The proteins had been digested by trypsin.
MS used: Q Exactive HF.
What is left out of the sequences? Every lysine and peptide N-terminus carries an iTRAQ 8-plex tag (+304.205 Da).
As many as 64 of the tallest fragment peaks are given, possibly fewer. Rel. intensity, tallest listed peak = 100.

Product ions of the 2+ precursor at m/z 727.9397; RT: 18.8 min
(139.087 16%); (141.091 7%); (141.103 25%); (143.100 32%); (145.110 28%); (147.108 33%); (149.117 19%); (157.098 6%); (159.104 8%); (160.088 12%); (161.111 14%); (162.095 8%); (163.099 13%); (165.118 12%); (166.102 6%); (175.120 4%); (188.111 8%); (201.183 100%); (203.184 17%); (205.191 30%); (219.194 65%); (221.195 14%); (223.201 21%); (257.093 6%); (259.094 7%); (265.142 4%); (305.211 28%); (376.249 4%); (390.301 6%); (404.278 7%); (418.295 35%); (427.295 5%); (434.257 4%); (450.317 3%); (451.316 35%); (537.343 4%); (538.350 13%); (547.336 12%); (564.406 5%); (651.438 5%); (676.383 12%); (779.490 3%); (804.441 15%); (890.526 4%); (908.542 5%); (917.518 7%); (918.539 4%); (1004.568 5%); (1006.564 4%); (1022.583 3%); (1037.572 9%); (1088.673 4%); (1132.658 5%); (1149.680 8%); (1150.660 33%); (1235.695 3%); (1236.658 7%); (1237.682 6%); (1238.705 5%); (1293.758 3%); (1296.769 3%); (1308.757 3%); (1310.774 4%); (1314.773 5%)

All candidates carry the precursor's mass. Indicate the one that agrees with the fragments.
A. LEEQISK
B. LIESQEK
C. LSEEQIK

A: LEEQISK. Per candidate, the matched b and y ions number 12 for A, 4 for B and 5 for C.

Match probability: 0.99
Assigned peaks:
y1+ 451.316
y2+ 538.350
y3+ 651.438
y4+ 779.490
y5+ 908.542
y6+ 1037.572
b1+ 418.295
b2+ 547.336
b3+ 676.383
b4+ 804.441
b5+ 917.518
b6+ 1004.568
y5-H2O+ 890.526
a1+ 390.301
intact tag 305.211